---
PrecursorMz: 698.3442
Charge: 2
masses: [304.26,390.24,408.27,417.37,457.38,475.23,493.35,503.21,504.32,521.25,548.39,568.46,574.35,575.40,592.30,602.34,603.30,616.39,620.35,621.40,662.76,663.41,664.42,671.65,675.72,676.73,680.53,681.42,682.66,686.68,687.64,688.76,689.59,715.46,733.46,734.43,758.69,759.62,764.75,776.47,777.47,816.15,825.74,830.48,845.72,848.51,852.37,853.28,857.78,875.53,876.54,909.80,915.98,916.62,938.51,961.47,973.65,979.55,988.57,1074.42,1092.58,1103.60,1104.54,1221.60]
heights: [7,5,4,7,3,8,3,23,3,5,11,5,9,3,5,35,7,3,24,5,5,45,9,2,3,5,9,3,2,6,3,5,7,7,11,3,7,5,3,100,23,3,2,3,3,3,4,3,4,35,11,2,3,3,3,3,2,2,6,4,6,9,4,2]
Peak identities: y2 +ER = 304.26 | y3 +L = 417.37 | y4 +M = 548.39 | y5 +D = 663.41 | y6 +L = 776.47 | y7 +V = 875.53 | y8 +L = 988.57 | y9 +D = 1103.60 | b3 +EYD = 408.27 | b4 +L = 521.25 | b5 +V = 620.35 | b6 +L = 733.46 | b7 +D = 848.51 | b8 +M = 979.55 | b9 +L = 1092.58 | b10 +E = 1221.60 | b3-H2O = 390.24 | b4-H2O = 503.21 | b5-H2O = 602.34 | b6-H2O = 715.46 | b7-H2O = 830.48 | b8-H2O = 961.47 | a4 = 493.35 | b4-H2O isotope = 504.32 | b5-H2O isotope = 603.30 | b5 isotope = 621.40 | y5 isotope = 664.42 | b6 isotope = 734.43 | y6 isotope = 777.47 | y7 isotope = 876.54 | y9 isotope = 1104.54
Putative IDs:
- EYDLVLDMLER: 99%
Modifications: none
Calculated mass: 1394.6752 Da
Precursor error: -0.9 ppm
Backbone bonds with an ion: 9 of 10
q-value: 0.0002
Organism: Magallana gigas
Measured neutral mass: 1394.674 Da
Order not fixed by the main ion series: E1-Y2

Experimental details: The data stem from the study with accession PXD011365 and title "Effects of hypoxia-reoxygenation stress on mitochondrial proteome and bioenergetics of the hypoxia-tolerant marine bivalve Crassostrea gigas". In terms of species, the sample is from Magallana gigas. Sample details: material: gill mitochondria; extract: phosphoprotein-enriched mitochondrial proteins. The sample was digested using trypsin. The fragment scans are low resolution (about ±0.5 m/z).